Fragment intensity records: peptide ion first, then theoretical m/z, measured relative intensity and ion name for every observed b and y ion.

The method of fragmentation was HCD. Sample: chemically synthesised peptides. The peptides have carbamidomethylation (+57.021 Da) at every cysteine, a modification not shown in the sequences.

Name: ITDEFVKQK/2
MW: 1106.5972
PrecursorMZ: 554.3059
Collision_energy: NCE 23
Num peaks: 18
147.11 132 y1
215.14 434 b2
275.17 120 y2
330.17 101 b3
389.73 40 y6^2+
403.27 194 y3
447.24 368 y7^2+
459.21 71 b4
497.76 860 y8^2+
502.33 150 y4
606.28 66 b5
649.40 212 y5
705.35 125 b6
778.45 207 y6
833.44 35 b7
893.47 999 y7
961.50 137 b8
994.52 522 y8

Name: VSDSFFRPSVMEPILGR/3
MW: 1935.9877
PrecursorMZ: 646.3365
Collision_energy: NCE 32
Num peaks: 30
175.12 36 y1
187.11 175 b2
232.14 46 y2
278.18 124 y5^2+
302.13 30 b3
345.22 62 y3
389.17 20 b4
458.31 50 y4
512.25 11 b9^2+
549.80 12 y10^2+
555.36 498 y5
561.78 14 b10^2+
627.85 71 y11^2+
684.40 90 y6
691.82 8 b12^2+
701.39 234 y12^2+
774.92 223 y13^2+
815.44 76 y7
818.44 493 y14^2+
839.40 29 b7
875.95 853 y15^2+
914.51 9 y8
919.47 999 y16^2+
936.46 12 b8
1001.54 13 y9
1023.49 34 b9
1098.60 108 y10
1122.56 50 b10
1253.60 22 b11
1382.64 41 b12

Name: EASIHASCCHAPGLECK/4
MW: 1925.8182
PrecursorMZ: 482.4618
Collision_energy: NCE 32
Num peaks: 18
147.11 316 y1
201.09 23 b2
275.14 20 y4^2+
307.14 579 y2
352.18 323 y6^2+
436.19 267 y3
509.55 318 y13^3+
536.24 36 y9^2+
547.24 72 y14^3+
549.27 119 y4
576.25 275 y15^3+
599.93 69 y16^3+
606.29 252 y5
659.77 196 y11^2+
695.29 265 y12^2+
703.34 999 y6
763.82 184 y13^2+
774.38 199 y7

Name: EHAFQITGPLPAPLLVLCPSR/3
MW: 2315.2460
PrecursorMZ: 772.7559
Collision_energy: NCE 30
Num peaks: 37
175.12 49 y1
267.11 67 b2
307.14 11 b5^2+
338.15 91 b3
359.20 235 y3
422.74 21 y7^2+
442.72 44 b8^2+
485.21 58 b4
491.24 207 b9^2+
519.23 540 y4
527.81 839 y9^2+
547.79 66 b10^2+
563.33 37 y10^2+
596.31 132 b11^2+
611.85 236 y11^2+
613.27 210 b5
631.83 92 b12^2+
632.32 675 y5
680.36 122 b13^2+
726.36 280 b6
731.39 710 y6
736.90 87 b14^2+
793.44 61 b15^2+
827.40 155 b7
842.97 17 b16^2+
844.47 588 y7
884.43 430 b8
957.55 159 y8
981.48 47 b9
1054.61 999 y9
1094.56 552 b10
1125.64 146 y10
1222.70 691 y11
1262.65 266 b12
1335.78 19 y12
1432.83 11 y13
1472.79 24 b14

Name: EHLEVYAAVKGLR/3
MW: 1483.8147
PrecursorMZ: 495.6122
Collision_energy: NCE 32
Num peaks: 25
175.12 154 y1
237.16 90 y4^2+
267.11 681 b2
286.70 175 y5^2+
322.22 147 y6^2+
345.22 742 y3
357.73 201 y7^2+
380.19 234 b3
421.71 25 b7^2+
439.27 330 y8^2+
473.32 999 y4
488.80 281 y9^2+
509.24 154 b4
553.32 287 y10^2+
572.39 550 y5
608.30 295 b5
609.86 479 y11^2+
643.42 680 y6
714.46 621 y7
771.37 135 b6
842.40 152 b7
877.53 517 y8
913.44 124 b8
976.59 197 y9
1105.64 27 y10

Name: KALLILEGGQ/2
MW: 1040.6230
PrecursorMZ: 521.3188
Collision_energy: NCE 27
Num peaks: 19
147.08 769 y1
200.14 32 b2
204.10 277 y2
261.12 499 y3
313.22 171 b3
390.16 323 y4
391.26 27 b7^2+
419.77 57 b8^2+
426.31 437 b4
448.28 28 b9^2+
503.25 991 y5
539.39 999 b5
616.33 280 y6
652.48 375 b6
729.41 90 y7
781.52 453 b7
838.54 184 b8
842.50 27 y8
895.56 428 b9

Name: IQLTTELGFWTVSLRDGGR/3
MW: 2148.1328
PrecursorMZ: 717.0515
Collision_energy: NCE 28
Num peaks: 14
175.12 16 y1
242.15 262 b2
289.16 46 y3
355.23 45 b3
573.80 15 y10^2+
647.34 30 y11^2+
675.85 144 y12^2+
732.39 126 y13^2+
796.91 118 y14^2+
799.46 15 b7
847.44 230 y15^2+
897.96 451 y16^2+
954.50 999 y17^2+
1018.53 53 y18^2+

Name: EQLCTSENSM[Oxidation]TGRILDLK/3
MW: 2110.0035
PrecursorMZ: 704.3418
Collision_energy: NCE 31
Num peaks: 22
147.11 250 y1
258.11 487 b2
260.20 999 y2
371.19 77 b3
375.22 103 y3
458.28 13 y8^2+
488.31 41 y4
575.32 48 y10^2+
601.39 18 y5
632.34 160 y11^2+
696.86 171 y12^2+
740.38 657 y13^2+
790.90 951 y14^2+
814.51 45 y7
870.92 957 y15^2+
915.56 52 y8
927.46 604 y16^2+
991.49 14 y17^2+
1149.63 26 y10
1263.67 36 y11
1392.72 15 y12
1479.75 28 y13

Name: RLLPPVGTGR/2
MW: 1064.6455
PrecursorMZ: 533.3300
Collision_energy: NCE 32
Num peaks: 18
175.12 477 y1
232.14 57 y2
270.19 140 b2
289.19 77 b5^2+
293.67 55 y6^2+
333.19 25 y3
342.20 360 y7^2+
383.28 637 b3
390.21 49 y4
480.33 89 b4
586.33 213 y6
676.45 298 b6
683.38 999 y7
733.47 225 b7
796.47 413 y8
834.52 124 b8
891.54 230 b9
909.55 747 y9

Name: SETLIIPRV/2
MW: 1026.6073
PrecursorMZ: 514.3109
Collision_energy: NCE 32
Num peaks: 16
118.09 12 y1
217.08 399 b2
274.19 14 y2
299.21 6 y5^2+
318.13 264 b3
355.75 6 y6^2+
371.24 343 y3
406.27 4 y7^2+
431.21 68 b4
455.77 6 b8^2+
484.32 550 y4
544.30 22 b5
597.41 999 y5
710.49 341 y6
811.54 456 y7
940.58 4 y8

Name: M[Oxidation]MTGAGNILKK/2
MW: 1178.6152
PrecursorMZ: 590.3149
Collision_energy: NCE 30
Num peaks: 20
147.11 149 y1
275.21 182 y2
279.08 503 b2
380.13 167 b3
388.29 118 y3
400.75 14 y8^2+
437.15 16 b4
451.28 135 y9^2+
501.38 34 y4
508.19 28 b5
516.80 41 y10^2+
615.42 30 y5
672.44 201 y6
679.25 33 b7
743.48 145 y7
792.34 69 b8
800.50 668 y8
901.55 999 y9
905.42 24 b9
1032.59 114 y10